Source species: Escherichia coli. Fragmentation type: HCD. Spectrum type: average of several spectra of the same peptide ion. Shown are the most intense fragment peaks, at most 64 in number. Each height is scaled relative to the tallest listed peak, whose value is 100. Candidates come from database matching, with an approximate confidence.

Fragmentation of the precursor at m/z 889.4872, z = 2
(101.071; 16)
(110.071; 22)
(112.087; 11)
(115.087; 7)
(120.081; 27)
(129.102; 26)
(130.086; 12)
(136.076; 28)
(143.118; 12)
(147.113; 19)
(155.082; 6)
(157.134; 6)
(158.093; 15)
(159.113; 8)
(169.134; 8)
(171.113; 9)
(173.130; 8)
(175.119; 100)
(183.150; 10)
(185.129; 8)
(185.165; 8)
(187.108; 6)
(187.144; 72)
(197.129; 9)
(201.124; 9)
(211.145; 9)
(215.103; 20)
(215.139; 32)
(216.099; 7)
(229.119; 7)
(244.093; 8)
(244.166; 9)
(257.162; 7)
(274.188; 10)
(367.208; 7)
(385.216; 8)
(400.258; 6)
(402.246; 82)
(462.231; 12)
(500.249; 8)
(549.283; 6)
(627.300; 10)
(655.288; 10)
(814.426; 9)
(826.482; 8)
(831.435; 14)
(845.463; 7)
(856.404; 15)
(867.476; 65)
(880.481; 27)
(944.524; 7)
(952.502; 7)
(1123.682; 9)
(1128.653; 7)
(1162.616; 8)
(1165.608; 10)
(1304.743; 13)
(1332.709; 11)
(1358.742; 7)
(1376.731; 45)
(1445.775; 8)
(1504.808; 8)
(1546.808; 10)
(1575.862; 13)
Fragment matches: 175.12 [y1] | 274.19 [y2] | 402.25 [y3] | 826.48 [y7] | 1123.68 [y10] | 215.14 [b2] | 655.29 [b6] | 952.50 [b9] | 1376.73 [b13] | 158.09 [y1-NH3] | 257.16 [y2-NH3] | 500.25 [y4-NH3] | 1445.78 [y13-NH3] | 1546.81 [y14-NH3] | 197.13 [b2-H2O] | 187.14 [a2] | 627.30 [a6] | 880.48 [precursor-H2O(2+)] | 157.13 [internal AL-CO] | 183.15 [internal LP-CO] | 185.13 [internal AL] | 201.12 [internal LD-CO] | 211.15 [internal LP] | 216.10 [internal DQ-CO] | 229.12 [internal LD] | 244.09 [internal DQ] | 101.07 [imm(Q)] | 112.09 [imm(R-NH3)]
Ranking: {"TITSTEALLPVLDQVR and a sodium ion in place of a proton (+21.982 Da), position not fixed by the fragments": "good"}
From protein: HTH-type transcriptional regulator KdgR (kdgR, P76268); Residues: 176-191; Protein's organism: Escherichia coli